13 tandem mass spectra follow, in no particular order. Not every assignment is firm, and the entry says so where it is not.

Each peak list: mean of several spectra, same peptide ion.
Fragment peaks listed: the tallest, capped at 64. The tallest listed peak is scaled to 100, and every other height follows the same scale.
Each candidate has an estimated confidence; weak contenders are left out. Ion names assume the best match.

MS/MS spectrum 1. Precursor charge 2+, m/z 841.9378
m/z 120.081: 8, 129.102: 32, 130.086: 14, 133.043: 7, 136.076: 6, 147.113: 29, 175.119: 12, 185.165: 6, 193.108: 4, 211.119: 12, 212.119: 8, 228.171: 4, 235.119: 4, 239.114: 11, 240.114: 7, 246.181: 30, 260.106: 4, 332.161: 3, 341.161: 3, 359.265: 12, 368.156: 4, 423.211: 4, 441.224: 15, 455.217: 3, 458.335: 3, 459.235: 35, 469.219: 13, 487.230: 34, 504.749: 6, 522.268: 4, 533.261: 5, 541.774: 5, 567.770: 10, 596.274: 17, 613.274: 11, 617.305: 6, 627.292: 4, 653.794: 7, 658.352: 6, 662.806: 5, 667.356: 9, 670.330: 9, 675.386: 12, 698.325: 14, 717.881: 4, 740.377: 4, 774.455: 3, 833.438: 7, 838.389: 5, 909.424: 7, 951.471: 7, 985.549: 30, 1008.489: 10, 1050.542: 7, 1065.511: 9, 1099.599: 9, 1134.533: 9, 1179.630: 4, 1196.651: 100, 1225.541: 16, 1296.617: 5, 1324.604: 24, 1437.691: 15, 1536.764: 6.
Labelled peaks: 1196.651 (y11); 459.235 (a4); 487.230 (b4); 129.102 (y1-H2O); 985.549 (y9); 246.181 (y2); 147.113 (y1); 1324.604 (b12); 1225.541 (b11); 1437.691 (b13); 130.086 (y1-NH3); 698.325 (b6); 469.219 (b4-H2O); 675.386 (y6); 359.265 (y3); 211.119 (internal TH-CO); 613.274 (b11++); 239.114 (internal TH); 1008.489 (b9); 667.356 (y12++); 1099.599 (y10); 1065.511 (b10); 670.330 (a6); 120.081 (imm(F)); 909.424 (b8); 133.043 (imm(C(cam))); 1536.764 (b14); 504.749 (b9++); 1296.617 (a12); 662.806 (b12++); 533.261 (b10++); 522.268 (internal PNPNV); 717.881 (y13++); 260.106 (internal C(+57.02)V); 627.292 (internal PNVGC(+57.02)V); 228.171 (y2-H2O); 1179.630 (y11-NH3); 235.119 (internal HP); 332.161 (b3-H2O); 774.455 (y7); 458.335 (y4); 455.217 (b8++)
Putative IDs:
1. FTTHPNPNVGC(+57.02)VIVK (99%)

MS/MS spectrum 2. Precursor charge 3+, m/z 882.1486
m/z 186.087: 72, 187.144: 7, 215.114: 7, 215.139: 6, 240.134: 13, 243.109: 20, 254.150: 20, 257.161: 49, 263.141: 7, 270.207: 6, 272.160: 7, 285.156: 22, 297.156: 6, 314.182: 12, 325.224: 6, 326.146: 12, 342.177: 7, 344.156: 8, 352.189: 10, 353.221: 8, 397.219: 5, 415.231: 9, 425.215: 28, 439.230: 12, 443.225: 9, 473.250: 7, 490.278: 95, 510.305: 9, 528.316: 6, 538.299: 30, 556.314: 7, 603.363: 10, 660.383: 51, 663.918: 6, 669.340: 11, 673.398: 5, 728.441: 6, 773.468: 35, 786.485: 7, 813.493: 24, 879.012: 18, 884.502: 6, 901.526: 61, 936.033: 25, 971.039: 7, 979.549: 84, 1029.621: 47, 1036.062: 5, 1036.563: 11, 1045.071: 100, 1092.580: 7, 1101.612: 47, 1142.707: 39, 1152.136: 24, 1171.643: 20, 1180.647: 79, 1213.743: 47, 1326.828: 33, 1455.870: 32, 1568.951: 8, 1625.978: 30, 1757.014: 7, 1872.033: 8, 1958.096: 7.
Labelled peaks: 1045.071 (y19++); 490.278 (y4); 979.549 (y18++); 1180.647 (y22++); 186.087 (b3); 901.526 (y8); 660.383 (y6); 257.161 (a4); 1029.621 (y9); 1213.743 (y11); 1101.612 (y20++); 1142.707 (y10); 773.468 (y7); 1326.828 (y12); 1455.870 (y13); 538.299 (b7-H2O); 1625.978 (y15); 425.215 (b6-H2O); 936.033 (y17++); 813.493 (y15++); 1152.136 (y21++); 285.156 (b4); 1171.643 (y22-H2O++); 254.150 (internal GTL-H2O); 879.012 (y16++); 314.182 (a5); 669.340 (b8-H2O); 1036.563 (y19-NH3++); 603.363 (y5); 415.231 (a6); 443.225 (b6); 1568.951 (y14); 1757.014 (y16); 556.314 (b7); 342.177 (b5); 473.250 (y4-NH3); 971.039 (y18-NH3++); 1958.096 (y18); 187.144 (internal TL-CO); 272.160 (internal GTL); 215.139 (internal TL); 528.316 (a7); 663.918 (y12++); 884.502 (y8-NH3); 728.441 (y13++); 1036.062 (y19-H2O++)
Putative IDs:
1. GGAVGTLMSNMGLELALKQLGIPFAR (99%)

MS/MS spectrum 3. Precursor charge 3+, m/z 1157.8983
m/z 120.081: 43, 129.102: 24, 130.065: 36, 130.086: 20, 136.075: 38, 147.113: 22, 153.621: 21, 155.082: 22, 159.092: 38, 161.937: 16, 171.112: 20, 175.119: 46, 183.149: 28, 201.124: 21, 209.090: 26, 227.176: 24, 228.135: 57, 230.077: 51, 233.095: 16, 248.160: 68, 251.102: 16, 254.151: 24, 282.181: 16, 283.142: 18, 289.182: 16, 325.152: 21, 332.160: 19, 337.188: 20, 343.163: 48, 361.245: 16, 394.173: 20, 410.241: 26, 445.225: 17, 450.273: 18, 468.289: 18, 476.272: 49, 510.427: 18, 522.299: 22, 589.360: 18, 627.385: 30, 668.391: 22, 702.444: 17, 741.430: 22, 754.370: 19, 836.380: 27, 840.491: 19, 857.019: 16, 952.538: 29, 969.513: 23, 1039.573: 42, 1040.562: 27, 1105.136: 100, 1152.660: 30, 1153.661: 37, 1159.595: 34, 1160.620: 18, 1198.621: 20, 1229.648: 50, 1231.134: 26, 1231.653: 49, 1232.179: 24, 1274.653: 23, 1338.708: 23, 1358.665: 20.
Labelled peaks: 248.160 (y2); 228.135 (b3); 476.272 (y4); 343.163 (b4); 120.081 (imm(F)); 1039.573 (y9); 136.075 (imm(Y)); 159.092 (imm(W)); 1153.661 (y10 13C); 1152.660 (y10); 952.538 (y8); 1040.562 (y9 13C); 129.102 (y1-H2O); 1338.708 (y12); 147.113 (y1); 325.152 (b4-H2O); 130.086 (y1-NH3); 589.360 (y5); 702.444 (y6); 361.245 (y3)
Putative IDs:
1. GGLN(+0.98)LTNEELAQTFTEWNNGELSSYLIDITK (75%)
2. GGLNLTNEELAQTFTEWNN(+0.98)GELSSYLIDITK (10%)

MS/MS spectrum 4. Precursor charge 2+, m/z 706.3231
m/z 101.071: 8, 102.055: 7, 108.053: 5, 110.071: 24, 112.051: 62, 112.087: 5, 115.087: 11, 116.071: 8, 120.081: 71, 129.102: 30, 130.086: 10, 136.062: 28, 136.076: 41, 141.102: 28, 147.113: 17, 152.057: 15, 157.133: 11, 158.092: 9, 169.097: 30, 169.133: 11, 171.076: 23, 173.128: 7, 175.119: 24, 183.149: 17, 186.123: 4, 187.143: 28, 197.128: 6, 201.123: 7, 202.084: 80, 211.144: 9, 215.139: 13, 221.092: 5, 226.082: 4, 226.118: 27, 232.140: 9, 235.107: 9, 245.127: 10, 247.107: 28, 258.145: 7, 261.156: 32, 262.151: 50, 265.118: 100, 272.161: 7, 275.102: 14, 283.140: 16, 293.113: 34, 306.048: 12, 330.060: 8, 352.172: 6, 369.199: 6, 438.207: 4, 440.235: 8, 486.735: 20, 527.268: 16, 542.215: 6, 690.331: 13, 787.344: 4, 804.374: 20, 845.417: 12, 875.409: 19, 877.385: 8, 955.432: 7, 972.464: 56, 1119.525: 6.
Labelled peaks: 265.118 (a2); 120.081 (imm(F)); 972.464 (y9); 136.076 (imm(Y)); 293.113 (b2); 169.097 (internal PA); 141.102 (internal PA-CO); 175.119 (y1); 110.071 (imm(H)); 486.735 (y9++); 804.374 (y7); 875.409 (y8); 527.268 (y5); 283.140 (internal PAN); 275.102 (b2-H2O); 690.331 (y6); 245.127 (internal FP); 158.092 (y1-NH3); 232.140 (y2); 440.235 (y4); 102.055 (a1); 955.432 (y9-NH3); 369.199 (y3); 1119.525 (y10); 352.172 (y3-NH3); 112.087 (imm(R-NH3)); 438.207 (y8++); 787.344 (y7-NH3)
Putative IDs:
1. EYFPANYSAHGR (99%)

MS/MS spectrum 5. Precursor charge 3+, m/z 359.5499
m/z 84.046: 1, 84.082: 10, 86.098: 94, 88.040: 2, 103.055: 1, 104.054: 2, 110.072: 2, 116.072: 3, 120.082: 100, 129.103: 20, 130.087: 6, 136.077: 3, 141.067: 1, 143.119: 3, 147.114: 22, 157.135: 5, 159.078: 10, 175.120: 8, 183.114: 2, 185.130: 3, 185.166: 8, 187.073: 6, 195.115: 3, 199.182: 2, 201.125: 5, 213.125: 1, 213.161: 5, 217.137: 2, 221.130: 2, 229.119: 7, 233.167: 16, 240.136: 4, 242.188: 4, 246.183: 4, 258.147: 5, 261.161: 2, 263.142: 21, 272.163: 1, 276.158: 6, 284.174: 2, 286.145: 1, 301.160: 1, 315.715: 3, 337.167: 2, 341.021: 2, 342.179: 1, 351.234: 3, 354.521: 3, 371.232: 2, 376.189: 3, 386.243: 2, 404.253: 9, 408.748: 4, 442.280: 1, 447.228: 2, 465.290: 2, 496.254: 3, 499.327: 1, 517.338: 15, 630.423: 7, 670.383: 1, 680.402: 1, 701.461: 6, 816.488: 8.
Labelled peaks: 120.082 (imm(F)); 86.098 (imm(L/I)); 147.114 (y1); 129.103 (y1-H2O); 233.167 (a2); 517.338 (y4); 159.078 (internal DA-CO); 84.082 (imm(K-NH3)); 404.253 (y3); 816.488 (y7); 630.423 (y5); 229.119 (internal ID); 276.158 (y2); 130.087 (y1-NH3); 701.461 (y6); 187.073 (internal DA); 157.135 (internal AI-CO); 258.147 (y2-H2O); 201.125 (internal ID-CO); 408.748 (y7++); 242.188 (internal IK); 376.189 (b3); 315.715 (y5++); 351.234 (y6++); 185.130 (internal AI); 371.232 (internal IKE); 386.243 (y3-H2O); 261.161 (b2); 447.228 (b4); 88.040 (imm(D)); 465.290 (y8++); 84.046 (imm(E-H2O)); 499.327 (y4-H2O)
Putative IDs:
1. FIDAIIKEK (99%)

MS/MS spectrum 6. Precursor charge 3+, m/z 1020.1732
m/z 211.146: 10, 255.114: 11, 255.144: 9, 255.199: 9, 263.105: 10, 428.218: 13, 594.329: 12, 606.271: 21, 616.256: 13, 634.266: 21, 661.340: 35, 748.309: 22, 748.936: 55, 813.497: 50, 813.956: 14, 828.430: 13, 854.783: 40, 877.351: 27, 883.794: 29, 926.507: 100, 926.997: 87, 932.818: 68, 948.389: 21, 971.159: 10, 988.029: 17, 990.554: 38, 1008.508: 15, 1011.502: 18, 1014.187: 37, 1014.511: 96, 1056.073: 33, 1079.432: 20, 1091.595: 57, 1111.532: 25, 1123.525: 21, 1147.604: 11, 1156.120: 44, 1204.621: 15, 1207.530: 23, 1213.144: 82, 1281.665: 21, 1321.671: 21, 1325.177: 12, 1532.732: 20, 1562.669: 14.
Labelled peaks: 926.507 (y16++); 1014.511 (precursor-NH3+++); 926.997 (y16++ 13C); 1213.144 (y21++); 932.818 (y24+++); 1091.595 (y19++); 748.936 (y13++); 813.497 (y7); 1156.120 (y20++); 990.554 (y17++); 1014.187 (precursor-H2O+++); 1056.073 (y18++); 883.794 (y23+++); 877.351 (b7); 1207.530 (b10); 748.309 (b6); 948.389 (b8); 606.271 (a5); 1281.665 (y22++); 634.266 (b5); 1123.525 (b19++); 1079.432 (b9); 1204.621 (y21-NH3++); 1562.669 (b13); 616.256 (b5-H2O); 1325.177 (y23++); 1147.604 (y20-NH3++); 971.159 (y25+++); 263.105 (b2)
Putative IDs:
1. FDFSHNEAMKPEEIRAVEDLVNAQIR (90%)

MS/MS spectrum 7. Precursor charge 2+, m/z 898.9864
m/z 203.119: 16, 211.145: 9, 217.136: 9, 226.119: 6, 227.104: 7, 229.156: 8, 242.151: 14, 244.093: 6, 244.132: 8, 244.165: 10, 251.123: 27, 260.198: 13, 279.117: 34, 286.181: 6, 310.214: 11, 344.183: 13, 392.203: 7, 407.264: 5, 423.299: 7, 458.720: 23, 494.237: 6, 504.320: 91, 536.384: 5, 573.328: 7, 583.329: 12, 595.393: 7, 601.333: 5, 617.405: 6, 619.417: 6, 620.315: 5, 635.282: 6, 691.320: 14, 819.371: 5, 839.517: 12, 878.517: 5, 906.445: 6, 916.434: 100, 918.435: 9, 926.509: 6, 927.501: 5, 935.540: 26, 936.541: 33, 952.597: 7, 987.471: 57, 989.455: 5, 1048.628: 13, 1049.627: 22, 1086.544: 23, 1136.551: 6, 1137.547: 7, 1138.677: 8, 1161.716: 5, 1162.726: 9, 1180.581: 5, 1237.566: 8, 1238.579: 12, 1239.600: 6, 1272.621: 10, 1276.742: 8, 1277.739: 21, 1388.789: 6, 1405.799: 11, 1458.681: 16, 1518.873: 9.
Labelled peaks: 504.320 (y4); 279.117 (b2); 936.541 (y8); 251.123 (a2); 1049.627 (y9); 1277.739 (y11); 260.198 (y2); 1405.799 (y12); 1162.726 (y10); 1518.873 (y13); 573.328 (y10-NH3++); 392.203 (b3); 1388.789 (y12-NH3); 635.282 (b5); 617.405 (y5); 1180.581 (b10); 407.264 (y3)
Putative IDs:
1. FMLQDLLGN(+0.98)FIPFLK (98%)

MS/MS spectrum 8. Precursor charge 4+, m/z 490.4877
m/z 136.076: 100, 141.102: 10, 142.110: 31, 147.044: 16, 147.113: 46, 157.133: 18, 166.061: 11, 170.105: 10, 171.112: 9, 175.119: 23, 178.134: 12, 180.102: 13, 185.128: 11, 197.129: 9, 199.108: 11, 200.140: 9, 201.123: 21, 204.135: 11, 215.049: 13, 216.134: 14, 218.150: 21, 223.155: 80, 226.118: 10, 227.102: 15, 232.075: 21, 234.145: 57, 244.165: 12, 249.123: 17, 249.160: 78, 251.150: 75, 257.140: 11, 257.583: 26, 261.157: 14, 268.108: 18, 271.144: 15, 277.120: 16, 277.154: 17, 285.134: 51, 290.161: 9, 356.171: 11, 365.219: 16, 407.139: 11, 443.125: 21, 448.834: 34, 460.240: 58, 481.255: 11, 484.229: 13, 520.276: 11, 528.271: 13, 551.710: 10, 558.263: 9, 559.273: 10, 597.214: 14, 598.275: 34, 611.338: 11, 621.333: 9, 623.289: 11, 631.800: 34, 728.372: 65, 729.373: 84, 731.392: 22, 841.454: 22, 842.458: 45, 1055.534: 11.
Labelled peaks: 285.134 (b2); 147.113 (y1); 218.150 (y2); 201.123 (y2-NH3); 365.219 (y3); 484.229 (b5); 356.171 (b3); 257.140 (a2); 200.140 (y2-H2O)
Putative IDs:
1. FHAGAN(+0.98)VGC(+57.02)GRDHTLFAK (90%)

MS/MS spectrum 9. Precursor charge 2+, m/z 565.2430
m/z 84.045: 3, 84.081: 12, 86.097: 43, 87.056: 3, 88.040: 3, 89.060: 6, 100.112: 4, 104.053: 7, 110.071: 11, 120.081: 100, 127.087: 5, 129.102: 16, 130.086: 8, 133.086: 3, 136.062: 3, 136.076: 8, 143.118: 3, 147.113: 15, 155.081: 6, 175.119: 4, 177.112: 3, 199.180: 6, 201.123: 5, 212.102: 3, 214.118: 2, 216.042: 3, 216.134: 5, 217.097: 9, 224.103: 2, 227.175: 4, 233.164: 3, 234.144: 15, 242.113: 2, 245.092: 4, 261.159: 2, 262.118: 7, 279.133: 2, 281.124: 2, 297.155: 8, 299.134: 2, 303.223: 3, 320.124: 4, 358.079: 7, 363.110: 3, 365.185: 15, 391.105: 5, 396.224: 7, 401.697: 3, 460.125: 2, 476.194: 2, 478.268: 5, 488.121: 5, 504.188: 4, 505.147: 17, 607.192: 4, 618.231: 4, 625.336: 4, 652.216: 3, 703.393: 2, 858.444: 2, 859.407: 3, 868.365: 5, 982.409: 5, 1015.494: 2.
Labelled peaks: 120.081 (imm(F)); 86.097 (imm(L/I)); 505.147 (b3); 129.102 (y1-H2O); 234.144 (y2); 365.185 (y3); 147.113 (y1); 84.081 (imm(K-NH3)); 136.076 (imm(Y)); 130.086 (y1-NH3); 262.118 (b2); 358.079 (internal NY(+79.97)); 104.053 (imm(M)); 488.121 (b3-NH3); 391.105 (internal Y(+79.97)F); 982.409 (y7); 868.365 (y6); 216.134 (y2-H2O); 478.268 (y4); 245.092 (b2-NH3); 625.336 (y5); 618.231 (internal NY(+79.97)FI); 504.188 (internal Y(+79.97)FI); 652.216 (b4); 216.042 (imm(Y(ph))); 87.056 (imm(N)); 363.110 (internal Y(+79.97)F-CO); 233.164 (internal FI-CO); 261.159 (internal FI)
Putative IDs:
1. FNY(+79.97)FIMSK (99%)

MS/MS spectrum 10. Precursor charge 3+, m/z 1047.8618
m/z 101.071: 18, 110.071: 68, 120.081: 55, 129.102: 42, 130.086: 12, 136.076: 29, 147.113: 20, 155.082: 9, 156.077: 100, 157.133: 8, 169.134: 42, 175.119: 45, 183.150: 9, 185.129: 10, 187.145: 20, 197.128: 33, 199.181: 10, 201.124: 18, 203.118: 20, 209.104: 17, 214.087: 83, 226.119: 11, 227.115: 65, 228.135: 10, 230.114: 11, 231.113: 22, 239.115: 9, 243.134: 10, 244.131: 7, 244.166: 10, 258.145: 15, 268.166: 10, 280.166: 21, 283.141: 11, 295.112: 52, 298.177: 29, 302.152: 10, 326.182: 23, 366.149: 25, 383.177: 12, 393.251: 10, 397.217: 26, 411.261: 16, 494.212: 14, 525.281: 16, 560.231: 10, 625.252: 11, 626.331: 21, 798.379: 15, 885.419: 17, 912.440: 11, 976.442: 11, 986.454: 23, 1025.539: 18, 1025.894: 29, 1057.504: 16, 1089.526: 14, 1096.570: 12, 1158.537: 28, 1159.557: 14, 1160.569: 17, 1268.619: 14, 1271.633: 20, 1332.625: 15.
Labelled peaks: 156.077 (y1); 110.071 (imm(H)); 227.115 (y2); 120.081 (imm(F)); 295.112 (b2); 169.134 (internal PV-CO); 197.128 (internal PV); 298.177 (internal PVT); 1158.537 (y13); 397.217 (y4); 366.149 (b3); 326.182 (y3); 986.454 (y11); 231.113 (b2-CH4SO); 280.166 (internal PVT-H2O); 626.331 (y7); 1271.633 (y14); 1025.539 (b9-CH4SO); 101.071 (imm(Q)); 201.124 (internal VT); 885.419 (y10); 1160.569 (b10); 209.104 (y2-H2O); 1057.504 (y12); 411.261 (internal PVTI); 525.281 (y6); 1332.625 (b12); 798.379 (y9); 1159.557 (y13 13C); 1268.619 (b12-CH4SO); 1089.526 (b9); 494.212 (b4); 1096.570 (b10-CH4SO); 625.252 (b5); 976.442 (b8); 230.114 (internal TGA); 912.440 (b8-CH4SO); 302.152 (b3-CH4SO); 185.129 (internal IA); 239.115 (internal TH); 157.133 (internal IA-CO); 244.131 (internal DK)
Putative IDs:
1. FM(+15.99)AQMLTHIAGDKPVTILTATSGDTGAAVAH (99%)

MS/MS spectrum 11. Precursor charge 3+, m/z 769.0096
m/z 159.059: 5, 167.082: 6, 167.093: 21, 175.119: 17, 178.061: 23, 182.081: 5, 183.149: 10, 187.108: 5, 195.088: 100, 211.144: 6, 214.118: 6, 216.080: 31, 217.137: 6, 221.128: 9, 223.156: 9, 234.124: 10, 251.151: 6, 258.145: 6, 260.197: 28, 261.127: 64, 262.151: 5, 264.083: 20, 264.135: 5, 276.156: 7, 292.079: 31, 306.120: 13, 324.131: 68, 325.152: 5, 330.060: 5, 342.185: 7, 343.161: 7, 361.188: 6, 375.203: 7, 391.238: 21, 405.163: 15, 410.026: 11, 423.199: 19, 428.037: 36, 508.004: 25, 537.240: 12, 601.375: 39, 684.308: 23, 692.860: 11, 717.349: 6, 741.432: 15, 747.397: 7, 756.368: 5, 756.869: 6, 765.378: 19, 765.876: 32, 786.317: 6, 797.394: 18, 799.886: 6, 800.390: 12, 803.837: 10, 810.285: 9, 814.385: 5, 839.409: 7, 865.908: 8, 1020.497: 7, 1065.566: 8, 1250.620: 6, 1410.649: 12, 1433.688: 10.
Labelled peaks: 195.088 (b2); 324.131 (b3); 601.375 (y5); 260.197 (y2); 684.308 (b6); 391.238 (y3); 167.093 (a2); 423.199 (b4); 797.394 (b7); 741.432 (y7-H3PO4); 306.120 (b3-H2O); 1410.649 (y13-H3PO4); 537.240 (b5); 183.149 (internal PI-CO); 803.837 (b15-H3PO4++); 342.185 (internal PIM); 343.161 (internal EVN); 375.203 (internal NFI); 839.409 (y7); 361.188 (internal VNF); 214.118 (internal VN); 1250.620 (y12-H3PO4); 211.144 (internal PI); 325.152 (internal EVN-H2O)
Putative IDs:
1. GHEVNFIC(+57.02)ADDAHGT(+79.97)PIMLK (99%)

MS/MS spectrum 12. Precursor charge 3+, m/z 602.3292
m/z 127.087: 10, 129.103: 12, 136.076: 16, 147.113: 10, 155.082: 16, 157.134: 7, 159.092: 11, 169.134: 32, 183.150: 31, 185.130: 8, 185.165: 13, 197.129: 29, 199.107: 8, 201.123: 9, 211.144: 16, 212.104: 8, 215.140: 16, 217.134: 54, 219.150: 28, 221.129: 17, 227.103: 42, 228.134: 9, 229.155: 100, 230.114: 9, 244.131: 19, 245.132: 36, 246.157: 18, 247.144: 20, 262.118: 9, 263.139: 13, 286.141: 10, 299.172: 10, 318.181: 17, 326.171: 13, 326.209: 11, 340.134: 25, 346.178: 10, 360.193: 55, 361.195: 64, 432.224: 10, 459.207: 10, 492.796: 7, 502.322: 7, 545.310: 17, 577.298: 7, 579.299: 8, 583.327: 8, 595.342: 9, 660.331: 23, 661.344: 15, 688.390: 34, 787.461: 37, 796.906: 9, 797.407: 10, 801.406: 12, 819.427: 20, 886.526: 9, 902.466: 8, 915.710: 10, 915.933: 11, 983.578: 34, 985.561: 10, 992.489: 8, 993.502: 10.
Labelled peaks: 787.461 (y7); 983.578 (y9); 688.390 (y6); 219.150 (a2); 247.144 (b2); 318.181 (b3); 129.103 (y1-H2O); 147.113 (y1); 886.526 (y8); 502.322 (y4)
Putative IDs:
1. FVAIN(+0.98)FEPVVGEILEK (99%)

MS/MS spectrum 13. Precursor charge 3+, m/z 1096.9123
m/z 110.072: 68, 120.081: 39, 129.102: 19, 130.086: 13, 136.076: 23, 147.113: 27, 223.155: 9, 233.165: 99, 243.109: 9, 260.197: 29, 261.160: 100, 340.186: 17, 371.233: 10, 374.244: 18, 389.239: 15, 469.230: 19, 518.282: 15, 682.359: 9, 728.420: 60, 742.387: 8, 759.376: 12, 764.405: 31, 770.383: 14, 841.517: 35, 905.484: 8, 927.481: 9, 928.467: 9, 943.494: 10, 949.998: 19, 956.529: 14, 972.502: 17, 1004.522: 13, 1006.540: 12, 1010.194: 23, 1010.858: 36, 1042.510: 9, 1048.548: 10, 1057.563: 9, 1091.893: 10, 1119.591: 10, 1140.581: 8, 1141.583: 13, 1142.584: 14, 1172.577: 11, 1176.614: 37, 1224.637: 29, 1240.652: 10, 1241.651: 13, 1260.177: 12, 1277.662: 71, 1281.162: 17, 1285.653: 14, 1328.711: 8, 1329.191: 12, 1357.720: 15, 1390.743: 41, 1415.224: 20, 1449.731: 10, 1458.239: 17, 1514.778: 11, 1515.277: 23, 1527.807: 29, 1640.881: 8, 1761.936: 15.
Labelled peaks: 261.160 (b2); 233.165 (a2); 1277.662 (y11); 110.072 (imm(H)); 728.420 (y6); 1390.743 (y12); 120.081 (imm(F)); 1176.614 (y10); 764.405 (y13++); 260.197 (y2); 1527.807 (y13); 147.113 (y1); 136.076 (imm(Y)); 1515.277 (b27++); 1010.194 (y27+++); 949.998 (b17++); 129.102 (y1-H2O); 469.230 (internal PLEE); 374.244 (b3); 1281.162 (b23++); 1458.239 (y26++); 972.502 (y26+++); 340.186 (internal PLE); 1761.936 (b16); 518.282 (y4); 389.239 (y3); 1285.653 (b12); 770.383 (b7); 956.529 (y8); 130.086 (y1-NH3); 1006.540 (b18++); 1260.177 (y22++); 759.376 (b14-H2O++); 1329.191 (y23++ 13C); 1172.577 (b11); 1514.778 (y27++); 1119.591 (y9); 371.233 (y3-H2O); 1449.731 (y26-NH3++); 1048.548 (b19-NH3++); 1328.711 (y23++); 742.387 (a7); 1640.881 (y14)
Putative IDs:
1. FILSN(+0.98)GHASMLLYSLLHLTGYDLPLEELK (99%)

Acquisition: The material is from Escherichia coli. Tandem mass spectra were obtained by HCD.